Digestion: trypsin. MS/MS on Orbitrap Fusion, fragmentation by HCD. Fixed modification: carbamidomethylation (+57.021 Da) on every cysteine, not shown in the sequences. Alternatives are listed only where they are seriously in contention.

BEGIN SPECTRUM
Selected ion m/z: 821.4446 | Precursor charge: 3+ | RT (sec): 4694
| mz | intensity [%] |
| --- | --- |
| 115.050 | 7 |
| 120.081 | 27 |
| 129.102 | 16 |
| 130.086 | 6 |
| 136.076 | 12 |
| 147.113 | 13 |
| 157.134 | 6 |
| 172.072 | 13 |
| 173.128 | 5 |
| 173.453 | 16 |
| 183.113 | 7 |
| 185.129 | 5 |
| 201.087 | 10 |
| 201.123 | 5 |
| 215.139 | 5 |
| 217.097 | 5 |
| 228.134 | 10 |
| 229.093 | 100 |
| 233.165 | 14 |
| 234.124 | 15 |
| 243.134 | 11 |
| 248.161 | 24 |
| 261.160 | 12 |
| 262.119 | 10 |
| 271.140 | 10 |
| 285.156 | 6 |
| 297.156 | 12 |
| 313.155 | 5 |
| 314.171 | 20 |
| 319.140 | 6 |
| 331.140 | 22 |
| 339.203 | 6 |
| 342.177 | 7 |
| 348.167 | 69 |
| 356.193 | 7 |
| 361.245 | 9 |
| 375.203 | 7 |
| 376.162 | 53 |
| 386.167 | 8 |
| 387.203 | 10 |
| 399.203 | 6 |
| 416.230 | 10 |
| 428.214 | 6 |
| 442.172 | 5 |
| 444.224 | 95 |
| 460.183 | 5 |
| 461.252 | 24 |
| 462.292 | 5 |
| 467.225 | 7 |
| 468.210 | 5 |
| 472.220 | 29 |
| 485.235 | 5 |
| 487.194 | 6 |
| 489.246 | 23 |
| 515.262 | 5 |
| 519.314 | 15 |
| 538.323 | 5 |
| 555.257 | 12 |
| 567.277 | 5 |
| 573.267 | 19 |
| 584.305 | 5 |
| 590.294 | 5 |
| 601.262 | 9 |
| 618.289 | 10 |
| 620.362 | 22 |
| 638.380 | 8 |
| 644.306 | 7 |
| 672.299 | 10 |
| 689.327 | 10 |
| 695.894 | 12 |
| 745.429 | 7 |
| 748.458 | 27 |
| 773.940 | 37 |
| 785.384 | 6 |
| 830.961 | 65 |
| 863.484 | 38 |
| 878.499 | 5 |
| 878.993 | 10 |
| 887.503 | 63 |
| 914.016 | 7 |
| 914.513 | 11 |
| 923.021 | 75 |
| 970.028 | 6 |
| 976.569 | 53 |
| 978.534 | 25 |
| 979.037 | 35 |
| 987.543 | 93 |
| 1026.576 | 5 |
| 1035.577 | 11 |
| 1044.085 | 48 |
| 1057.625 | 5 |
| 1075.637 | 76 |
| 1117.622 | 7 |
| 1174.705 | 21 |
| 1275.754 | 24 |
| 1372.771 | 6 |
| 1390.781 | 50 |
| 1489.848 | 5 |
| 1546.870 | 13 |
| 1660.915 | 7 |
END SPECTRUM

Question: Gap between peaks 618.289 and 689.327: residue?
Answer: Spacing 71.038 -> alanine (A), residue mass 71.037.

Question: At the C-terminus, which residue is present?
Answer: Lysine, i.e. K.

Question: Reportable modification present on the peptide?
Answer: No, none.

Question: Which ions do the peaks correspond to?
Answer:
- b2, 115.050
- imm(F), 120.081
- y1-H2O, 129.102
- y1-NH3, 130.086
- y1, 147.113
- internal AL-CO, 157.134
- internal GN, 172.072
- internal TV-CO, 173.128
- internal TV-H2O, 183.113
- internal AL, 185.129
- internal EA, 201.087
- internal TV, 201.123
- internal TL, 215.139
- internal LN, 228.134
- b3, 229.093
- internal FL-CO, 233.165
- internal NF-CO, 234.124
- internal LE, 243.134
- y2, 248.161
- internal FL, 261.160
- internal NF, 262.119
- internal NGV, 271.140
- internal LNG, 285.156
- internal LEA, 314.171
- internal GNF, 319.140
- a4, 348.167
- internal ALNG, 356.193
- y3, 361.245
- internal NFL, 375.203
- b4, 376.162
- internal NGVD, 386.167
- internal EALN, 428.214
- a5, 461.252
- y4, 462.292
- b5-NH3, 472.220
- b5, 489.246
- y5, 519.314
- y10²⁺, 538.323
- a6, 590.294
- b6-NH3, 601.262
- b6, 618.289
- y6, 620.362
- y12²⁺, 638.380
- b7-NH3, 672.299
- b7, 689.327
- y13²⁺, 695.894
- y14²⁺, 745.429
- y7, 748.458
- y15²⁺, 773.940
- b8-NH3, 785.384
- y16²⁺, 830.961
- y8, 863.484
- y17-H2O²⁺, 878.499
- y17-NH3²⁺, 878.993
- y17²⁺, 887.503
- y18-H2O²⁺, 914.016
- y18-NH3²⁺, 914.513
- y18²⁺, 923.021
- y9, 976.569
- y19-H2O²⁺, 978.534
- y19-NH3²⁺, 979.037
- y19²⁺, 987.543
- y20-NH3²⁺, 1035.577
- y20²⁺, 1044.085
- y10-H2O, 1057.625
- y10, 1075.637
- y21²⁺, 1117.622
- y11, 1174.705
- y12, 1275.754
- y13-H2O, 1372.771
- y13, 1390.781
- y14, 1489.848
- y15, 1546.870
- y16, 1660.915

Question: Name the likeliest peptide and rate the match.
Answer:
#1 GGNFLEALNGVDTVVLDKTGTLTK - almost certain

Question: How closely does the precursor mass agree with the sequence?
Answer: Theoretical m/z 821.4427; mass error +2.3 ppm.

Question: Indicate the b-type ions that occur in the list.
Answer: b2, b3, b4, b5, b6 and b7.